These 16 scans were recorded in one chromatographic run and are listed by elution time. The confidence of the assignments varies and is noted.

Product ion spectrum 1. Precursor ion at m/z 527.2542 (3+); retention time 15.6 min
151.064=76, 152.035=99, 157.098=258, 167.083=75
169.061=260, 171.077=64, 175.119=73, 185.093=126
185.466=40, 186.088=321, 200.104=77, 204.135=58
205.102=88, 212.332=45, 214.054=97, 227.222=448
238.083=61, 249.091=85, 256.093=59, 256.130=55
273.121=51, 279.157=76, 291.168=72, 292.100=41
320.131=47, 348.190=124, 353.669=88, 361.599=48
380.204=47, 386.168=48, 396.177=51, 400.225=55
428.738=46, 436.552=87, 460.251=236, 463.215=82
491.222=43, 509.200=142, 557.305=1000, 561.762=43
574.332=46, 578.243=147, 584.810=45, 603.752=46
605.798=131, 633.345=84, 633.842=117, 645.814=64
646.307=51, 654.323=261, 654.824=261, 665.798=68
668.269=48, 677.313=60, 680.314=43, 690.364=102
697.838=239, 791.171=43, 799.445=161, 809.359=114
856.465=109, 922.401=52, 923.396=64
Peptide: GQSPAN(-17.03)NENKPPTSR - long shot, 35%; GQSPANN(-17.03)ENKPPTSR - long shot, 35%
Annotated peaks (first sequence): [(157.098, "internal-SP-CO"), (167.083, "internal-SP-H2O"), (169.061, "b2-NH3"), (175.119, "y1"), (185.093, "internal-SP"), (186.088, "b2"), (256.093, "b3-NH3"), (256.130, "internal-SPA"), (273.121, "b3"), (279.157, "y5^2+"), (400.225, "y7^2+"), (436.552, "y12^3+"), (460.251, "y4"), (509.200, "internal-PAN(-17.03)NE"), (557.305, "y5"), (561.762, "y10-NH3^2+"), (605.798, "y11^2+"), (645.814, "y12-NH3^2+"), (654.323, "y12^2+"), (654.824, "y12^2+ 13C"), (697.838, "y13^2+"), (799.445, "y7")]

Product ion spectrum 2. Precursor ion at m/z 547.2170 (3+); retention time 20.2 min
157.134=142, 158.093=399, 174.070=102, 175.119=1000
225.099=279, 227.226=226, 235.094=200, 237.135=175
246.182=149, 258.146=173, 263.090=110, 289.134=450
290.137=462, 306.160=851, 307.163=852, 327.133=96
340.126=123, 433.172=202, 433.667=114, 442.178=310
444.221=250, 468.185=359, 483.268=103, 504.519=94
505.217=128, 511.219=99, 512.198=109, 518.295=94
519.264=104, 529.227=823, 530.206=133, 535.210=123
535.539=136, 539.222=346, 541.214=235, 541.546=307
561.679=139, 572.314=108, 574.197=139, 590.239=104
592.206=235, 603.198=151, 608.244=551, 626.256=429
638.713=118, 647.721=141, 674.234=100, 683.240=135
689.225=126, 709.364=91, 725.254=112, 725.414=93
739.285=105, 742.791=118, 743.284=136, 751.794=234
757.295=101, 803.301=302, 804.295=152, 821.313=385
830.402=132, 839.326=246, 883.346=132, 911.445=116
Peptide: HSDQASMPDDTAAQK + a calcium ion in place of two protons (+37.947 Da) (site open) - very likely, 90%
Annotated peaks: [(225.099, "b2"), (258.146, "y2-NH3"), (340.126, "b3"), (433.172, "y8-H2O^2+"), (433.667, "y8-NH3^2+"), (442.178, "y8^2+"), (468.185, "b4"), (518.295, "y5"), (539.222, "b5"), (541.214, "p-H2O^3+"), (541.546, "p-NH3^3+"), (561.679, "b10^2+"), (603.198, "b11-H2O^2+"), (608.244, "b6-H2O"), (626.256, "b6"), (638.713, "b12-H2O^2+"), (647.721, "b12^2+"), (674.234, "b13-H2O^2+"), (683.240, "b13^2+"), (739.285, "b7-H2O"), (742.791, "y14-H2O^2+"), (743.284, "y14-NH3^2+"), (751.794, "y14^2+"), (757.295, "b7"), (883.346, "y8")]

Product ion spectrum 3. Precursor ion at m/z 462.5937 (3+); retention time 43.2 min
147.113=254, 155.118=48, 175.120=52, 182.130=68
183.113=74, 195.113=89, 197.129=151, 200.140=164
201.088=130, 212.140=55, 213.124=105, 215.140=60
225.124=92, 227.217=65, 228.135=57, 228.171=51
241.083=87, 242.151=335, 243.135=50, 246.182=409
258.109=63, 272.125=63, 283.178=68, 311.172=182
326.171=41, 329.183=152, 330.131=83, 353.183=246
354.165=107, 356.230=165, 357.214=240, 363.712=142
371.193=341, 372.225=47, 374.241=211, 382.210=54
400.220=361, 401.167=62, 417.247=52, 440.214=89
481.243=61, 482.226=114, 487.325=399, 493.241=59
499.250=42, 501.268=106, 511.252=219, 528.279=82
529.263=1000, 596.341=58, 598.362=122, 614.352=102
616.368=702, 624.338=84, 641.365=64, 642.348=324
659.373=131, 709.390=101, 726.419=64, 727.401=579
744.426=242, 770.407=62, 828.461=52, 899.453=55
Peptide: KAEAQ(+0.98)LQELQVK - near certain, 99%
Monoisotopic mass: 1384.7562 Da
Explained intensity: 79%
Annotated peaks: [(147.113, "y1"), (182.130, "b2-H2O"), (183.113, "b2-NH3"), (200.140, "b2"), (201.088, "internal-AE"), (215.140, "internal-Q(+0.98)L-CO"), (228.135, "internal-QV"), (228.171, "y2-H2O"), (242.151, "internal-LQ"), (243.135, "internal-Q(+0.98)L"), (246.182, "y2"), (258.109, "internal-QE"), (272.125, "internal-AEA"), (311.172, "b3-H2O"), (329.183, "b3"), (330.131, "internal-EAQ(+0.98)"), (356.230, "y3-H2O"), (357.214, "y3-NH3"), (363.712, "y6-H2O^2+"), (371.193, "internal-Q(+0.98)LQ"), (372.225, "a4"), (374.241, "y3"), (382.210, "b4-H2O"), (400.220, "b4"), (401.167, "internal-AEAQ(+0.98)"), (487.325, "y4"), (499.250, "internal-QELQ"), (501.268, "a5"), (511.252, "b5-H2O"), (529.263, "b5"), (598.362, "y5-H2O"), (614.352, "a6"), (616.368, "y5"), (624.338, "b6-H2O"), (642.348, "b6"), (726.419, "y6-H2O"), (727.401, "y6-NH3"), (744.426, "y6"), (770.407, "b7"), (899.453, "b8")]

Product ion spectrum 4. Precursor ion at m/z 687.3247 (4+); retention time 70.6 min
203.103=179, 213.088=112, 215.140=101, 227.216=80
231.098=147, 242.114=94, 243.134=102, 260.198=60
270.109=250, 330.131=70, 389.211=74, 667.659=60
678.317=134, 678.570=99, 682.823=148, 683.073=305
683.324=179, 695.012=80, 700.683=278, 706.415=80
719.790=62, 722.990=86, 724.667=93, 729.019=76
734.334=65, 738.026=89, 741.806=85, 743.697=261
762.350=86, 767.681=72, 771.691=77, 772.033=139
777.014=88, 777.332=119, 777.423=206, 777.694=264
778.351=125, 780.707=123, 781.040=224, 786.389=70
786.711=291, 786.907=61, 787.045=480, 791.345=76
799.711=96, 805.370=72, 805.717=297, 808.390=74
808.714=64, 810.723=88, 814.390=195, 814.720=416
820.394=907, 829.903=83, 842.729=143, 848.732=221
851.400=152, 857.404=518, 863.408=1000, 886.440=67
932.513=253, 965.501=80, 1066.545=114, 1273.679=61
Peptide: unassigned

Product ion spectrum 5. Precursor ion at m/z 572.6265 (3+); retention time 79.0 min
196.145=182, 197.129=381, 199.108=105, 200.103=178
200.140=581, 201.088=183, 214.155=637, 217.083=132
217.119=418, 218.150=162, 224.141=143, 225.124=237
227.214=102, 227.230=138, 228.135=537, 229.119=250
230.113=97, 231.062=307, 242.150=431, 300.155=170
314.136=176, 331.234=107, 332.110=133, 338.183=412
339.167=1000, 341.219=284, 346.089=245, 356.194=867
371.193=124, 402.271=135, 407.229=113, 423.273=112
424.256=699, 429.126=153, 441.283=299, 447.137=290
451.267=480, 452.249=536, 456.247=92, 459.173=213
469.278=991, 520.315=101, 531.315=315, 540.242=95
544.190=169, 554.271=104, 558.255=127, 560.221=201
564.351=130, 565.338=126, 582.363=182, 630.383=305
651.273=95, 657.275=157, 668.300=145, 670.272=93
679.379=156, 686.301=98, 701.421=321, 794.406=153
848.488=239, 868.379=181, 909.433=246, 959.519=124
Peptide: not identified

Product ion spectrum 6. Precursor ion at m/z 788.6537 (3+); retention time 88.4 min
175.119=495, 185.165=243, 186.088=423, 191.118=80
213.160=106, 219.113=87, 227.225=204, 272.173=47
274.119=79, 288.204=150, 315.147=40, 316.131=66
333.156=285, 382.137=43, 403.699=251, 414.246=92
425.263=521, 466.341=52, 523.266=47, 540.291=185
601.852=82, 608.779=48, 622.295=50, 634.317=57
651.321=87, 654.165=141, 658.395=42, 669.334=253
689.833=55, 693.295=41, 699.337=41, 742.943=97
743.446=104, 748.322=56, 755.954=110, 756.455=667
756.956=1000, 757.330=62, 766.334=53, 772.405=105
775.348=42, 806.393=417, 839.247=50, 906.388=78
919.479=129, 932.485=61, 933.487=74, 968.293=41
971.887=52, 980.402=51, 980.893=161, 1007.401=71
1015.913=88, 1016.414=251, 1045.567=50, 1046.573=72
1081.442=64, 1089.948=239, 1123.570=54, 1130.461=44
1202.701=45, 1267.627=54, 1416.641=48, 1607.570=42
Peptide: NAFAC(+45.99)FDEEGSGFIHEDHLR and an aluminium ion in place of three protons (+23.958 Da), position not fixed by the fragments - toss-up, 40%
Annotated peaks: [(175.119, "y1"), (186.088, "b2"), (191.118, "internal-AF-CO"), (219.113, "internal-AF"), (288.204, "y2"), (315.147, "b3-H2O"), (316.131, "b3-NH3"), (333.156, "b3"), (382.137, "internal-HED"), (403.699, "y6^2+"), (425.263, "y3"), (523.266, "y4-NH3"), (540.291, "y4"), (634.317, "y11^2+"), (651.321, "y5-H2O"), (669.334, "y5"), (689.833, "y12-H2O^2+"), (766.334, "y13-H2O^2+"), (775.348, "y13^2+"), (806.393, "y6"), (906.388, "y15^2+"), (919.479, "y7"), (968.293, "b8"), (971.887, "y16-H2O^2+"), (980.893, "y16^2+"), (1007.401, "y17-H2O^2+"), (1016.414, "y17^2+"), (1089.948, "y18^2+"), (1123.570, "y9"), (1267.627, "y11")]

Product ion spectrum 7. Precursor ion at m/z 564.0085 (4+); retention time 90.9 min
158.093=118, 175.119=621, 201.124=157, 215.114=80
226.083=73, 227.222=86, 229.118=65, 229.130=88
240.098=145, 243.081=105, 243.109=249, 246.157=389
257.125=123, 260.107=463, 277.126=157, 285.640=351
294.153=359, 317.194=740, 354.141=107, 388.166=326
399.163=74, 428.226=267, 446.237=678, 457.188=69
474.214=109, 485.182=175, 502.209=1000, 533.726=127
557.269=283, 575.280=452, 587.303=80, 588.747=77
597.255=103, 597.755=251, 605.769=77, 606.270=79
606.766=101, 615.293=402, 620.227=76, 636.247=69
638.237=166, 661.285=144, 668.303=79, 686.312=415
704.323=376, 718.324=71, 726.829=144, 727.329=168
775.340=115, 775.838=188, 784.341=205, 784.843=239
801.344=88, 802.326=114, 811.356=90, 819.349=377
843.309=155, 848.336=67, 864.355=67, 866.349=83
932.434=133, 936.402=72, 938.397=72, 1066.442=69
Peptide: MQQNIADLEQQLDEEEAAR with a sodium ion in place of a proton (+21.982 Da) (unlocalised) - very likely, 90%
Annotated peaks: [(158.093, "y1-NH3"), (175.119, "y1"), (201.124, "internal-DL-CO"), (215.114, "internal-QN-CO"), (229.118, "internal-DL"), (229.130, "y2-NH3"), (243.081, "b2-NH3"), (243.109, "internal-QN"), (246.157, "y2"), (257.125, "internal-QQ"), (260.107, "b2"), (317.194, "y3"), (388.166, "b3"), (428.226, "y4-H2O"), (446.237, "y4"), (474.214, "a4"), (485.182, "b4-NH3"), (502.209, "b4"), (557.269, "y5-H2O"), (575.280, "y5"), (587.303, "a5"), (615.293, "b5"), (661.285, "y11-H2O^2+"), (686.312, "y6-H2O"), (704.323, "y6"), (718.324, "y12-NH3^2+"), (726.829, "y12^2+"), (727.329, "y12^2+ 13C"), (775.340, "y13-H2O^2+"), (775.838, "y13-NH3^2+"), (784.341, "y13^2+"), (784.843, "y13^2+ 13C"), (802.326, "y7-NH3"), (811.356, "y14-NH3^2+"), (819.349, "y7"), (932.434, "y8")]

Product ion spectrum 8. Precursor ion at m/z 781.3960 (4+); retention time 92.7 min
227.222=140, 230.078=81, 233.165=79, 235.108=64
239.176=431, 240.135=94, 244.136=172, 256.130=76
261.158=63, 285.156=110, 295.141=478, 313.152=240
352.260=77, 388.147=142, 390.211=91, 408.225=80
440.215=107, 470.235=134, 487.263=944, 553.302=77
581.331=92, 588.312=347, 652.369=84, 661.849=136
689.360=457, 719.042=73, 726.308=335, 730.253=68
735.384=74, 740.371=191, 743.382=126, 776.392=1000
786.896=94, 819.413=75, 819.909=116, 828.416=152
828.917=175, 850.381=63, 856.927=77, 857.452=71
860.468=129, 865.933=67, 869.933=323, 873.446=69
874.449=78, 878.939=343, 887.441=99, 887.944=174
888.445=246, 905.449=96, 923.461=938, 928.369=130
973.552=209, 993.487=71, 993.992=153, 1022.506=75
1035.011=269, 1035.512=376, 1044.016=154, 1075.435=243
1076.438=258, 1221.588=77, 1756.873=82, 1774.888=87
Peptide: (+26.02)-VILNDAAHLPHDYSTTPGGTLFSTTPGGTR - likely, 80%
Annotated peaks: [(230.078, "internal-ND"), (235.108, "internal-FS"), (239.176, "b2"), (244.136, "y5^2+"), (256.130, "internal-TPG"), (313.152, "internal-TPGG"), (352.260, "b3"), (390.211, "y4"), (470.235, "y5-NH3"), (487.263, "y5"), (581.331, "b5"), (588.312, "y6"), (652.369, "b6"), (661.849, "b12^2+"), (689.360, "y7"), (743.382, "b13^2+"), (776.392, "y8"), (786.896, "b14^2+"), (819.413, "y17^2+"), (819.909, "y17^2+ 13C"), (828.416, "b15-H2O^2+"), (828.917, "b15-H2O^2+ 13C"), (860.468, "b8"), (878.939, "b16-H2O^2+"), (887.944, "b16^2+"), (888.445, "b16^2+ 13C"), (905.449, "y9-H2O"), (923.461, "y9"), (973.552, "b9"), (993.487, "b19^2+"), (993.992, "b19^2+ 13C"), (1035.011, "b20-H2O^2+"), (1035.512, "b20-NH3^2+"), (1044.016, "b20^2+"), (1756.873, "b16-H2O"), (1774.888, "b16")]

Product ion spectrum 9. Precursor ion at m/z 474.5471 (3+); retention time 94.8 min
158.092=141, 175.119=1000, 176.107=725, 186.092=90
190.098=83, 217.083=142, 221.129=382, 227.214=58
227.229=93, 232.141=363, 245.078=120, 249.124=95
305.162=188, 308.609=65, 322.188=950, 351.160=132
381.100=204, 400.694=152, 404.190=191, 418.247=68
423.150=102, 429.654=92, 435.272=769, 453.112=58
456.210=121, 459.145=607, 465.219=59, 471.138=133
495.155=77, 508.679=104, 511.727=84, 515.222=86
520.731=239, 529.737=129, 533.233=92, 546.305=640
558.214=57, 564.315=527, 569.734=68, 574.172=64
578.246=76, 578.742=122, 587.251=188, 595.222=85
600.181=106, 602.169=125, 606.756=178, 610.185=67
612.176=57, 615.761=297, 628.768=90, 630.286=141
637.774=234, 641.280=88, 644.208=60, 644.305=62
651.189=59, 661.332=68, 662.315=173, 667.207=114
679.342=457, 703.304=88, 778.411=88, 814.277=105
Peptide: FTDEEVDELFR, carrying a sodium ion in place of a proton (+21.982 Da) at an undetermined site - very likely, 90%
Annotated peaks: [(158.092, "y1-NH3"), (175.119, "y1"), (217.083, "internal-TD"), (221.129, "a2"), (245.078, "internal-DE"), (249.124, "b2"), (305.162, "y2-NH3"), (322.188, "y2"), (351.160, "y5^2+"), (400.694, "y6^2+"), (418.247, "y3-NH3"), (435.272, "y3"), (456.210, "y7-H2O^2+"), (465.219, "y7^2+"), (520.731, "y8-H2O^2+"), (529.737, "y8^2+"), (546.305, "y4-H2O"), (564.315, "y4"), (578.246, "y9-H2O^2+"), (578.742, "y9-NH3^2+"), (587.251, "y9^2+"), (628.768, "y10-H2O^2+"), (637.774, "y10^2+"), (703.304, "b6-H2O")]

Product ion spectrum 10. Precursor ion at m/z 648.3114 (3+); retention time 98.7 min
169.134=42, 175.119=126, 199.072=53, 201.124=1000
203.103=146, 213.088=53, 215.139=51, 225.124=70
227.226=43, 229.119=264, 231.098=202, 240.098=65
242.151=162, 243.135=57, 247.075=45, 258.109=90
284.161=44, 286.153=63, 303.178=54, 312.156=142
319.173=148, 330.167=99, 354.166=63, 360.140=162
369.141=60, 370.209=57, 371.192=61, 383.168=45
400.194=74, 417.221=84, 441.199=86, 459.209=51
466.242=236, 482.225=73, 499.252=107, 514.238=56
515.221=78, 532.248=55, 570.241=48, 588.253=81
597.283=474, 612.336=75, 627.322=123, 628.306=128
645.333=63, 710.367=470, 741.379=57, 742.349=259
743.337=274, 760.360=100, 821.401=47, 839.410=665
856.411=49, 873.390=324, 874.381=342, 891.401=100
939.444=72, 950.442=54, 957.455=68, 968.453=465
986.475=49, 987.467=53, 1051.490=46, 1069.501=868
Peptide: not identified

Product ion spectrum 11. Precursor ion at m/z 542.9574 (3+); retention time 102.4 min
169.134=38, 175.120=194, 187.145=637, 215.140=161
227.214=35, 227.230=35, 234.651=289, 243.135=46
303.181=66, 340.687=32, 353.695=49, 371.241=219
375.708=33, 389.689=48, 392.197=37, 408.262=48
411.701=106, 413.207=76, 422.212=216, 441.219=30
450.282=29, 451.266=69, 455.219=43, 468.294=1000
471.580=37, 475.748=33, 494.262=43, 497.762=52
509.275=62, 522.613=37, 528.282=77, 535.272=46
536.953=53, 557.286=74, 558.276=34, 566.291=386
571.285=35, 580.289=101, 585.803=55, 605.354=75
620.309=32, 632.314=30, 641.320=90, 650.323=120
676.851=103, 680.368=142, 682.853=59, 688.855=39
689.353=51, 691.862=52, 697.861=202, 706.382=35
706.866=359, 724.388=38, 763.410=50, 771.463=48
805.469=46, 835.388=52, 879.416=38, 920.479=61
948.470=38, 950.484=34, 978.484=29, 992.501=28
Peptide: TLLEVLDSLHPPVR with a calcium ion in place of two protons (+37.947 Da) (unlocalised) - very likely, 90%
Annotated peaks: [(175.120, "y1"), (187.145, "a2"), (215.140, "b2"), (234.651, "y4^2+"), (243.135, "internal-LE"), (303.181, "y5^2+"), (371.241, "y3"), (450.282, "y4-H2O"), (451.266, "y4-NH3"), (468.294, "y4"), (471.580, "y12^3+"), (509.275, "y13^3+"), (536.953, "p-H2O^3+"), (571.285, "b10-H2O^2+"), (580.289, "b10^2+"), (585.803, "y10^2+"), (605.354, "y5"), (641.320, "y11-H2O^2+"), (650.323, "y11^2+"), (697.861, "y12-H2O^2+"), (706.866, "y12^2+"), (763.410, "y13^2+"), (805.469, "y7")]

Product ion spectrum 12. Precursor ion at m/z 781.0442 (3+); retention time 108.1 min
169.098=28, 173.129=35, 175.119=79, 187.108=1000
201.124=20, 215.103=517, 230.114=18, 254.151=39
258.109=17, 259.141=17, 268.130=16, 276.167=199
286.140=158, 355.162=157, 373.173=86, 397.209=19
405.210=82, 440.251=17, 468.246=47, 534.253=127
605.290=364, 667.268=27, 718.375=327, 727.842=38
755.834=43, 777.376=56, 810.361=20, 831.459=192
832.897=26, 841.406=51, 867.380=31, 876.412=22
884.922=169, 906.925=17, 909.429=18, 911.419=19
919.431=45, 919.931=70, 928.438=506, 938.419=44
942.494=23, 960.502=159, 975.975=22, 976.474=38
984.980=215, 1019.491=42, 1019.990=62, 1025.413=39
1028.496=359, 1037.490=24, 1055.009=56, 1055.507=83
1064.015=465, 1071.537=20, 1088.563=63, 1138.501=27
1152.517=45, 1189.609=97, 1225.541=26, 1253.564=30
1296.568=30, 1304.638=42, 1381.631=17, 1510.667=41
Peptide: unidentified

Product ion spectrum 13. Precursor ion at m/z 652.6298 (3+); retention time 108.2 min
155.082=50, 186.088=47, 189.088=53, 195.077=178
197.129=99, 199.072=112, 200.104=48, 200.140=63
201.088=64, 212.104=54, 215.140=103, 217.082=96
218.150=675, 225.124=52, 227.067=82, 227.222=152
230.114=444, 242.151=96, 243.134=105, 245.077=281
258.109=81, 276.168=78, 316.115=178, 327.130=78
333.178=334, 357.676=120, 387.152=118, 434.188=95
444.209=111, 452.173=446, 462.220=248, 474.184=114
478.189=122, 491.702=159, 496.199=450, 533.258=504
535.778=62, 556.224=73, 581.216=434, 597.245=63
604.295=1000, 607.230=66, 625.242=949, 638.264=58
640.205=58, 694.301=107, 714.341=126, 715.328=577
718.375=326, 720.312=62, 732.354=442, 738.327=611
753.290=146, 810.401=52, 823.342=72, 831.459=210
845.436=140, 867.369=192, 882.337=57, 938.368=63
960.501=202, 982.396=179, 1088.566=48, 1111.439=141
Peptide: TQLEELEDELQAAEDAK with an aluminium ion in place of three protons (+23.958 Da) (unlocalised) - very likely, 90%
Annotated peaks: [(200.104, "internal-QA"), (200.140, "y2-H2O"), (201.088, "internal-AE"), (212.104, "b2-H2O"), (215.140, "internal-EL-CO"), (217.082, "internal-ED-CO"), (218.150, "y2"), (225.124, "internal-EL-H2O"), (227.067, "internal-ED-H2O"), (230.114, "b2"), (242.151, "internal-QL"), (243.134, "internal-EL"), (245.077, "internal-ED"), (316.115, "internal-AED"), (333.178, "y3"), (357.676, "y7-H2O^2+"), (387.152, "internal-AAED"), (444.209, "y4-H2O"), (462.220, "y4"), (478.189, "b4-H2O"), (496.199, "b4"), (533.258, "y5"), (597.245, "a5"), (604.295, "y6"), (607.230, "b5-H2O"), (625.242, "b5"), (714.341, "y7-H2O"), (715.328, "y7-NH3"), (720.312, "b6-H2O"), (732.354, "y7"), (738.327, "b6"), (845.436, "y8"), (867.369, "b7"), (982.396, "b8"), (1111.439, "b9")]

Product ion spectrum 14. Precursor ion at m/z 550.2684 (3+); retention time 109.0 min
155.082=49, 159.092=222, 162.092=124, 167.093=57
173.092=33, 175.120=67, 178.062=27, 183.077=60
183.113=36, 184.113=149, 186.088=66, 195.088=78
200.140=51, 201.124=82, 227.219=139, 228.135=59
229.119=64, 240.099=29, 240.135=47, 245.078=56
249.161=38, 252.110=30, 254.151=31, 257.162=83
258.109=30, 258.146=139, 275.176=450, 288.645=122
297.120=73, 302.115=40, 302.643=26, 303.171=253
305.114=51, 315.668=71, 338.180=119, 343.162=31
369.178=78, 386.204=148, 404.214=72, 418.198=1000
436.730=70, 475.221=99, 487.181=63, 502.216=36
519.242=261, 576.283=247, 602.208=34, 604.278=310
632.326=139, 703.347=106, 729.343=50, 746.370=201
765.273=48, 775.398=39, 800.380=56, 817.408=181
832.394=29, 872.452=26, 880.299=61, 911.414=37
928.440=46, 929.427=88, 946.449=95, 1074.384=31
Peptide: (+26.02)-IYDWVEANLDEQK - very likely, 90%
Monoisotopic mass: 1647.7781 Da
Explained intensity: 70%
Annotated peaks: [(159.092, "immonium W"), (186.088, "internal-AN"), (200.140, "internal-NL-CO"), (201.124, "internal-VE-CO"), (228.135, "internal-NL"), (229.119, "internal-VE"), (240.099, "internal-EQ-H2O"), (245.078, "internal-DE"), (257.162, "y2-H2O"), (258.109, "internal-EQ"), (258.146, "y2-NH3"), (275.176, "y2"), (302.115, "internal-DW"), (303.171, "b2"), (343.162, "internal-NLD"), (386.204, "y3-H2O"), (404.214, "y3"), (418.198, "b3"), (502.216, "y4-NH3"), (519.242, "y4"), (576.283, "a4"), (604.278, "b4"), (632.326, "y5"), (703.347, "b5"), (729.343, "y6-NH3"), (746.370, "y6"), (800.380, "y7-NH3"), (817.408, "y7"), (832.394, "b6"), (928.440, "y8-H2O"), (929.427, "y8-NH3"), (946.449, "y8")]

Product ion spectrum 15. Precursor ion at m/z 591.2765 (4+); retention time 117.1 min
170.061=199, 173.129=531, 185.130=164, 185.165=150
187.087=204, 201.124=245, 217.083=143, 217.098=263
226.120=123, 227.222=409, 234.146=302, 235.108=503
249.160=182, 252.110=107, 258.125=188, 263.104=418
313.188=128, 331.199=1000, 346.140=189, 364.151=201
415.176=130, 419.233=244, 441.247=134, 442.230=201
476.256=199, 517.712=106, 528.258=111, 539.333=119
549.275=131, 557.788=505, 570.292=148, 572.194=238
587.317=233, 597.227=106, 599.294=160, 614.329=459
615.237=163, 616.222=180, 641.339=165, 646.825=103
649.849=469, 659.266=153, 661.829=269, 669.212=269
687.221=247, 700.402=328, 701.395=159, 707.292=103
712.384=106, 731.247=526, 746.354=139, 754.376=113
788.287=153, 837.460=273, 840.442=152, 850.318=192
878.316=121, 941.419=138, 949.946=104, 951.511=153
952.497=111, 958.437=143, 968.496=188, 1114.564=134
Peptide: FDTVEDFWALYNHIQQPSK with an aluminium ion in place of three protons (+23.958 Da); the site is not settled - very likely, 90%
Annotated peaks: [(173.129, "internal-TV-CO"), (185.130, "internal-AL"), (201.124, "internal-TV"), (217.083, "internal-DT"), (226.120, "internal-QP"), (234.146, "y2"), (235.108, "a2"), (252.110, "internal-NH"), (258.125, "internal-WA"), (263.104, "b2"), (313.188, "y3-H2O"), (331.199, "y3"), (346.140, "b3-H2O"), (364.151, "b3"), (415.176, "internal-YNH"), (419.233, "y7^2+"), (441.247, "y4-H2O"), (442.230, "y4-NH3"), (476.256, "y8^2+"), (528.258, "internal-LYNH"), (549.275, "y9-NH3^2+"), (557.788, "y9^2+"), (570.292, "y5-NH3"), (587.317, "y5"), (614.329, "y10^2+"), (616.222, "b5"), (641.339, "y11-NH3^2+"), (649.849, "y11^2+"), (700.402, "y6"), (731.247, "b6"), (837.460, "y7"), (850.318, "a7"), (878.316, "b7"), (951.511, "y8"), (1114.564, "y9")]

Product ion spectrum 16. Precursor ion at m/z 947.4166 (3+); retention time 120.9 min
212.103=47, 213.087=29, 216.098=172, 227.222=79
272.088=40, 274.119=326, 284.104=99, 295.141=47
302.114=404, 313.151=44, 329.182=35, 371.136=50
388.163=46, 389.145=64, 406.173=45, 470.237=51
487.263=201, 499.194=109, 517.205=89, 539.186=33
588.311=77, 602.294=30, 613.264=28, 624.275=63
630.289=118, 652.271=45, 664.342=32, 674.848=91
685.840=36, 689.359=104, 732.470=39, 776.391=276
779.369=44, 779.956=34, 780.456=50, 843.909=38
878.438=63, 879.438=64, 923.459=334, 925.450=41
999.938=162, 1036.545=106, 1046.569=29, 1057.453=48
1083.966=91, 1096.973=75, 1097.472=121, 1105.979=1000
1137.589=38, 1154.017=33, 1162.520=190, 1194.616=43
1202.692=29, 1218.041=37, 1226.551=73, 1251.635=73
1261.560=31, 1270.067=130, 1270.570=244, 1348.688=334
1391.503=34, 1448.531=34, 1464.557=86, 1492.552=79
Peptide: no confident match

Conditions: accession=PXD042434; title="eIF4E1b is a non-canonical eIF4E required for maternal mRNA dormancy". The sample material stems from Danio rerio. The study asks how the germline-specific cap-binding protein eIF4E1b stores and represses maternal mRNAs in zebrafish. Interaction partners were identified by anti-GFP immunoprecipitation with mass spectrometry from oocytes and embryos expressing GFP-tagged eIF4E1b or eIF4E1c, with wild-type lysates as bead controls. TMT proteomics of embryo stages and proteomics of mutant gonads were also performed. Protein digestion was performed with trypsin. Frag. method: HCD.